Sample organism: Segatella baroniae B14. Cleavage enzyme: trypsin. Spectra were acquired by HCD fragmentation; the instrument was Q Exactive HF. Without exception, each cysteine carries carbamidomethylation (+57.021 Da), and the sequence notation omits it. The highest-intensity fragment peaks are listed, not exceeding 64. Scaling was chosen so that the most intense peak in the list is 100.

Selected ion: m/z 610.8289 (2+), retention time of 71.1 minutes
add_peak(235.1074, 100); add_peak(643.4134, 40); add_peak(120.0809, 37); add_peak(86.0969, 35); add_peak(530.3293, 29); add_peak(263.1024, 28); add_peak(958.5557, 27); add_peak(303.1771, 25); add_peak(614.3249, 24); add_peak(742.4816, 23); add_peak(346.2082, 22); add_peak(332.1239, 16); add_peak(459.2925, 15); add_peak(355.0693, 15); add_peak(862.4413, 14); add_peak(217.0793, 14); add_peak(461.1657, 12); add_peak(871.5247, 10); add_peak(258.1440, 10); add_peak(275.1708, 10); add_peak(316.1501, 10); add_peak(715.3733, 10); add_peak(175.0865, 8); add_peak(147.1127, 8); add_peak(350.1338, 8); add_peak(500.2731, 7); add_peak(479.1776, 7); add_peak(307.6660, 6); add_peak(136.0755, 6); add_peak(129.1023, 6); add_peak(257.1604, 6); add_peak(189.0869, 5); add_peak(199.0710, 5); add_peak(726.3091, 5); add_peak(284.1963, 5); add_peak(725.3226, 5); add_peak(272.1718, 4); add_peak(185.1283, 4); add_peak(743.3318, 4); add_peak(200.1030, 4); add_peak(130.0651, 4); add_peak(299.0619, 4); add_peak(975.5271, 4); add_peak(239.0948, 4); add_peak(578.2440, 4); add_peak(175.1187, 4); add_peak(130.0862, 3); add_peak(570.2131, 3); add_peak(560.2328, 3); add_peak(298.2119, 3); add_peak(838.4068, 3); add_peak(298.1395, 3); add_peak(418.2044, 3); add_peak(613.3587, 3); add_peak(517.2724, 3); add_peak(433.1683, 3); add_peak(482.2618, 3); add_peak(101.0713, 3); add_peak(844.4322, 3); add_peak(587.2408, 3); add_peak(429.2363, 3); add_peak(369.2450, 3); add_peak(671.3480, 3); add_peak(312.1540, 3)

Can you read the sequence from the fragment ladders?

The precursor, m/z 610.8289 with charge state 2+, has neutral mass 1219.643 Da.

y ions: C-terminus first, starting mass water plus a proton (19.018):
y1 147.1127: +128.0949 = K
y2 275.1708: +128.0581 = Q
y3 346.2082: +71.0374 = A
y4 459.2925: +113.0843 = L/I
y5 530.3293: +71.0368 = A
y6 643.4134: +113.0841 = L/I
y7 742.4816: +99.0682 = V
y8 871.5247: +129.0431 = E
y9 958.5557: +87.0310 = S
Delta (MH+ - last y): 262.09 = a gap that fits D + F, or M + M (order open)

For the b series, read from the N-terminus and start from a proton (1.007):
b2 263.1024: +262.0951 = a gap that fits D + F, or M + M (order open)
b3 350.1338: +87.0314 = S
b4 479.1776: +129.0438 = E
b5 578.2440: +99.0664 = V

Sequence with mass gaps: [gap 262.0951]SEVLALAQK. L is written for L/I.

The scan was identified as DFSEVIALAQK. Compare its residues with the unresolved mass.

The gap of 262.0951 is DF, calculated 262.095.
Total: 1219.645 Da calculated, 1219.643 Da from the precursor.

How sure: confident
Interpreted peaks: 86.10: immonium L/I, 101.07: immonium Q, 120.08: immonium F, 129.10: y1-H2O, 130.09: y1-NH3, 147.11: y1, 185.13: internal IA, 200.10: internal AQ, 235.11: a2, 257.16: y2-H2O, 258.14: y2-NH3, 263.10: b2, 275.17: y2, 284.20: internal VIA, 298.14: internal SEV-H2O, 298.21: internal IAL, 316.15: internal SEV, 332.12: b3-H2O, 346.21: y3, 350.13: b3, 429.24: internal SEVI, 459.29: y4, 461.17: b4-H2O, 479.18: b4, 530.33: y5, 560.23: b5-H2O, 578.24: b5, 643.41: y6, 742.48: y7, 871.52: y8, 958.56: y9
Likely co-fragmented peptide: QTDANGVGLLFTPVDQR [z=3] - 175.12: y1, 303.18: y2, 418.20: y3, 517.27: y4, 587.24: b6, 614.32: y5, 715.37: y6, 743.33: b8, 862.44: y7, 975.53: y8